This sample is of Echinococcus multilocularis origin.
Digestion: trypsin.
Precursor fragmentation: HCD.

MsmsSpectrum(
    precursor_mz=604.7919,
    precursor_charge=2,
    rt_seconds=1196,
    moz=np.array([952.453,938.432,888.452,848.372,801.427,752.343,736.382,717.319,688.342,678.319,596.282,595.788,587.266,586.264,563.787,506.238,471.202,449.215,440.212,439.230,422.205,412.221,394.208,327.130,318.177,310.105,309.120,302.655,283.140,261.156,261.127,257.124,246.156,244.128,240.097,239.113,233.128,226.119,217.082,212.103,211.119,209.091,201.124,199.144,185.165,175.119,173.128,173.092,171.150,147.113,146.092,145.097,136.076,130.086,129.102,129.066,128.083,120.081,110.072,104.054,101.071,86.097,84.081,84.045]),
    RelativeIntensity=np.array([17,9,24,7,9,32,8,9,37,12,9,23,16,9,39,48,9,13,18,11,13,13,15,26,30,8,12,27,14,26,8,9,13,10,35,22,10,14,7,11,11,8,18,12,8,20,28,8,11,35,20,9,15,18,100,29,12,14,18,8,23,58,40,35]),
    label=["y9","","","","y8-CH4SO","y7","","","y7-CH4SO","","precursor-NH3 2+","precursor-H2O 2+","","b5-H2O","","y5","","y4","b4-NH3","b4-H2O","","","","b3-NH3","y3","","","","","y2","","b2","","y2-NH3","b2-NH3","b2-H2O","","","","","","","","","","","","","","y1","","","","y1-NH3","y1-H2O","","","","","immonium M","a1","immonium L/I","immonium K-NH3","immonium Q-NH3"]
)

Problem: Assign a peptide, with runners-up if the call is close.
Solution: QQSIM(+15.99)VGMGNK, probability 99%

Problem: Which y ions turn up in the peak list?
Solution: y1, y2, y3, y4, y5, y7 and y9.